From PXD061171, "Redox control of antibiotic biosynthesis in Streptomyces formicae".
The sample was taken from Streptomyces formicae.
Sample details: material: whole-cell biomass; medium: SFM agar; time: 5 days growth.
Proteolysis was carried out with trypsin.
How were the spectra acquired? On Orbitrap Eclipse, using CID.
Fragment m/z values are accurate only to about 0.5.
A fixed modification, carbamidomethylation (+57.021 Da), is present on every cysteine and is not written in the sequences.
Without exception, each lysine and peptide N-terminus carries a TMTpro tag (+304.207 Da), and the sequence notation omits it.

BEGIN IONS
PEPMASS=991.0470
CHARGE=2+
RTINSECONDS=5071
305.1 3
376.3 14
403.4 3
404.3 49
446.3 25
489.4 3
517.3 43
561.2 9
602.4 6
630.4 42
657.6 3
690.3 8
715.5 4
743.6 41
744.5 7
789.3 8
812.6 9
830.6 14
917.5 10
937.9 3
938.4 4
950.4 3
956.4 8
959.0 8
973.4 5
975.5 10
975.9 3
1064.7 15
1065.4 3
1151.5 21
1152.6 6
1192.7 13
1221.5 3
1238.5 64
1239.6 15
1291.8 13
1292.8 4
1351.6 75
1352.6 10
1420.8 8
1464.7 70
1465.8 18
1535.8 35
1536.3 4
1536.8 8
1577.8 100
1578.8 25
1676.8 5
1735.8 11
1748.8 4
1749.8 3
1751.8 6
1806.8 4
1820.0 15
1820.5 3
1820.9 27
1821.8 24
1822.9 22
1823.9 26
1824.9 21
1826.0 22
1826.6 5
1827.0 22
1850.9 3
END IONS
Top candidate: VIIISYAQVEDAEAR
Reliability: confident
Elemental formula: C82[13C]7H146N20[15N]2O28
Monoisotopic mass: 1980.0852 Da
Mass error: -2.9 ppm
Explained intensity: 75%
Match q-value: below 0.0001
From protein: Aspartate 1-decarboxylase (panD, A0A291QLG9)
Taxon: Streptomyces formicae
Precursor neutral mass: 1980.079 Da
Peak annotations: 376.3 -> a1; 404.3 -> b1; 446.3 -> y4; 489.4 -> a2; 517.3 -> b2; 561.2 -> y5; 602.4 -> a3; 630.4 -> b3; 690.3 -> y6; 715.5 -> a4; 743.6 -> b4; 744.5 -> b4 13C; 789.3 -> y7; 812.6 -> b5-H2O; 830.6 -> b5; 917.5 -> y8; 975.5 -> b6-H2O; 1064.7 -> b7; 1151.5 -> y10; 1152.6 -> y10 13C; 1192.7 -> b8; 1221.5 -> y11-NH3; 1238.5 -> y11; 1239.6 -> y11 13C; 1291.8 -> b9; 1292.8 -> b9 13C; 1351.6 -> y12; 1352.6 -> y12 13C; 1420.8 -> b10; 1464.7 -> y13; 1465.8 -> y13 13C; 1535.8 -> b11; 1577.8 -> y14; 1578.8 -> y14 13C; 1735.8 -> b13; 1806.8 -> b14